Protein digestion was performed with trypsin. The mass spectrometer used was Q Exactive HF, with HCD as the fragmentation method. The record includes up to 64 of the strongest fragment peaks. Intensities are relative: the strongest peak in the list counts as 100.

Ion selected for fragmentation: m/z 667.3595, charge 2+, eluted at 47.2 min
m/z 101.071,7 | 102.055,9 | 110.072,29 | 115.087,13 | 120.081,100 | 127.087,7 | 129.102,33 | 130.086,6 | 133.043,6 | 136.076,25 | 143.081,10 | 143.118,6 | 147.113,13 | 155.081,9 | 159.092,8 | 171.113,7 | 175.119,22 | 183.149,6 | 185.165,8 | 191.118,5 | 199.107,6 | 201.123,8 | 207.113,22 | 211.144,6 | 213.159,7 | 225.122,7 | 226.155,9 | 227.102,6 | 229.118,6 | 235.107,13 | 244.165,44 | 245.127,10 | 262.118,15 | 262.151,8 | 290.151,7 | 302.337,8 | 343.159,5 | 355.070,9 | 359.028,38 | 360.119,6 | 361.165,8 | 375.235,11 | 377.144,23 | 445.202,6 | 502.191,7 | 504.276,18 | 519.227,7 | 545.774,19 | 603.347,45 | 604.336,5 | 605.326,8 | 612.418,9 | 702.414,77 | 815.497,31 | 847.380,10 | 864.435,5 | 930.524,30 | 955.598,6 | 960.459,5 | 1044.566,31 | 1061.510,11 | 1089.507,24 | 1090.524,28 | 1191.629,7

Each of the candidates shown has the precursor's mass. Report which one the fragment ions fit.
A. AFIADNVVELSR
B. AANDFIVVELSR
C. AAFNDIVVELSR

Answer: C
Matched b and y ions stand at 6 for A, 10 for B and 12 for C.

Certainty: 0.99
Peak identities: imm E 102.055, a2 115.087, imm F 120.081, b2 143.081, y1 175.119, internal IV-CO 185.165, internal LS 201.123, internal IV 213.159, internal DI 229.118, y2-NH3 245.127, internal FN 262.118, y2 262.151, b3 290.151, internal NDI 343.159, y3 375.235, internal FND 377.144, b5-NH3 502.191, y4 504.276, y5 603.347, y6 702.414, y7 815.497, y8 930.524, y9 1044.566, y10 1191.629